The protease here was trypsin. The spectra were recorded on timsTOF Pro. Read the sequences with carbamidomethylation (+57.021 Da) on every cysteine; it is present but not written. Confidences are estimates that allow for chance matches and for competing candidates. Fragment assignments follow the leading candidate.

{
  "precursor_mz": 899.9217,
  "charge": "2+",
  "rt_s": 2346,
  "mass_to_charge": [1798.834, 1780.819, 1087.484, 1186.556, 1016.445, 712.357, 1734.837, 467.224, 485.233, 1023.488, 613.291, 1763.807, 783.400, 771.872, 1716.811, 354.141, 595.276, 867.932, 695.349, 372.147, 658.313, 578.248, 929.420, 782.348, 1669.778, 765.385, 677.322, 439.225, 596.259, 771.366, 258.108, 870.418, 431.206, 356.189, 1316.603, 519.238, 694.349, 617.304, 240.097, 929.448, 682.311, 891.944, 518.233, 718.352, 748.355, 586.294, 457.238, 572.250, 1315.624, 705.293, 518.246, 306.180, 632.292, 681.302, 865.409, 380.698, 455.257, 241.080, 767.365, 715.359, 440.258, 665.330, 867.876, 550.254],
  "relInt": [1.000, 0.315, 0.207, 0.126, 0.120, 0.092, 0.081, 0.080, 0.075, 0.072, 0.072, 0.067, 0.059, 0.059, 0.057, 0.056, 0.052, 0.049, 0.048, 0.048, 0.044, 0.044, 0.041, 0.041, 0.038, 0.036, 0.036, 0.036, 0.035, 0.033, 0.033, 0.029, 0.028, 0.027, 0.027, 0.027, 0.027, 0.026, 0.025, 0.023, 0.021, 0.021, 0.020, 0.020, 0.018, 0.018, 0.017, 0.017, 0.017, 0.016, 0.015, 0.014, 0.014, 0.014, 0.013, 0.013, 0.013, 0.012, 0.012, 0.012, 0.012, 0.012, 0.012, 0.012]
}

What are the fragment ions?
y3 (431.21) | y4 (518.23) | y5 (681.30) | y6 (782.35) | y7 (929.42) | y8 (1016.45) | y9 (1087.48) | y10 (1186.56) | y13 2+ (771.37) | y14 (1669.78) | b2 (258.11) | b3 (372.15) | b4 (485.23) | b5 (613.29) | b6 (712.36) | b7 (783.40) | b8 (870.42) | y5-CH4SO (617.30) | y6-CH4SO (718.35) | y7-CH4SO (865.41) | y9-CH4SO (1023.49) | b2-H2O (240.10) | b2-NH3 (241.08) | b3-H2O (354.14) | b4-H2O (467.22) | b5-H2O (595.28) | b5-NH3 (596.26) | b6-H2O (694.35) | b6-NH3 (695.35) | b7-H2O (765.39) | a4 (457.24) | p (1798.83) | int. QNL (356.19) | int. NLQV (455.26) | y13 2+ isotope (771.87)

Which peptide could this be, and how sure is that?
EQNLQVASFTYSHM(ox)K 0.99

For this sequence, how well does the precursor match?
The expected m/z is 899.9251, making the error -3.7 ppm.

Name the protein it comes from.
Vitellogenin-1-like (LOC116055247, A0A8D0DBR7, Sander lucioperca), residues 578 to 592.

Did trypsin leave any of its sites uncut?
Missed sites: 0.